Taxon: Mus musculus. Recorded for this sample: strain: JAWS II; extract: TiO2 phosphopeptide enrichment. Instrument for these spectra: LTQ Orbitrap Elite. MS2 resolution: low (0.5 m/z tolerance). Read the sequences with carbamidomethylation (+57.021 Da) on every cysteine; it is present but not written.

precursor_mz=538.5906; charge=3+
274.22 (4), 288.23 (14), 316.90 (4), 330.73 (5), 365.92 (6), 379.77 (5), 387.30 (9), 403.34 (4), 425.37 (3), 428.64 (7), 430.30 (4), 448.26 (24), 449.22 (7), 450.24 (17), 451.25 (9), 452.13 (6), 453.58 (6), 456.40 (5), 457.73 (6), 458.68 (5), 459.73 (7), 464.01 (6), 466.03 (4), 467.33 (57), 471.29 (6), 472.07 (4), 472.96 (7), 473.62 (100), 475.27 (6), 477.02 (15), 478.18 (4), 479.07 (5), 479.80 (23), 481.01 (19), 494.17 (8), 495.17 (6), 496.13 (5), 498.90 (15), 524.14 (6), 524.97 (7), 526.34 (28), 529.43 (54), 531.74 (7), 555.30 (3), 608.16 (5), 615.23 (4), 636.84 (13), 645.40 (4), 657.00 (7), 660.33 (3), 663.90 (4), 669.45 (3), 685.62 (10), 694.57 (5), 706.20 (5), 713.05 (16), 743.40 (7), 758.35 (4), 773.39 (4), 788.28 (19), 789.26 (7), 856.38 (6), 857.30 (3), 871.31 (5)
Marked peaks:
mz,ion
448.26,y4
450.24,b4-H3PO4
636.84,y11-H3PO4 2+
685.62,b12-H3PO4 2+ or y11 2+
387.30,b7-H3PO4 2+
743.40,y6
449.22,y4 isotope
657.00,b11-H3PO4 2+
856.38,y7
330.73,b6-H3PO4 2+
615.23,y5
773.39,b7-H3PO4
758.35,b6
660.33,b6-H3PO4
857.30,y7 isotope
Sequence: SRHS(+79.97)PLLKS(+79.97)PFGK
Confidence in the match: fair
Also possible: S(+79.97)RHSPLLKS(+79.97)PFGK - speculative
Same sequence; the site is what is uncertain.
Measured neutral mass: 1612.750 Da